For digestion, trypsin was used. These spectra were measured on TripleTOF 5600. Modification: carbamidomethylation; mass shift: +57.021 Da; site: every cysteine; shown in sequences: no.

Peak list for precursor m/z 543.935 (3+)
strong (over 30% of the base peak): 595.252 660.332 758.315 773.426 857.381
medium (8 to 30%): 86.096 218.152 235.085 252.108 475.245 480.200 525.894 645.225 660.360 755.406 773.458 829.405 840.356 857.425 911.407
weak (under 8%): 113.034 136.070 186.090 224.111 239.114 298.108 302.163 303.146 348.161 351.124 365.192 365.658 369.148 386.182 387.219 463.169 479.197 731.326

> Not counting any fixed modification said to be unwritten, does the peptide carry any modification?
Nope.

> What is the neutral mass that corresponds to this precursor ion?
Multiplying (m/z − 1.00728) by 3 gives a neutral mass of 1628.783 Da.

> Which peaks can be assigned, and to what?
y(2): 218.152
y(4): 475.245
y(5) 2+: 302.163
y(6): 660.332
y(7): 773.426
b(2): 252.108
b(3): 365.192
b(5): 595.252
b(6): 758.315
b(7): 857.381
y(7)-H2O: 755.406
b(2)-NH3: 235.085
b(3)-NH3: 348.161
b(7)-NH3: 840.356
a(2): 224.111
int(GQ): 186.090
imm(L/I): 86.096

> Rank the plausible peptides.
{"NHLDDYVIGQEQAK": "99%"}

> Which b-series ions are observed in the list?
b2, b3, b5, b6 and b7.

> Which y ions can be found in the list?
y2, y4, y5, y6 and y7.

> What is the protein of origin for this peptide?
ATP-dependent Clp protease ATP-binding subunit ClpX (clpX, P0A6H3), residues 72 to 85.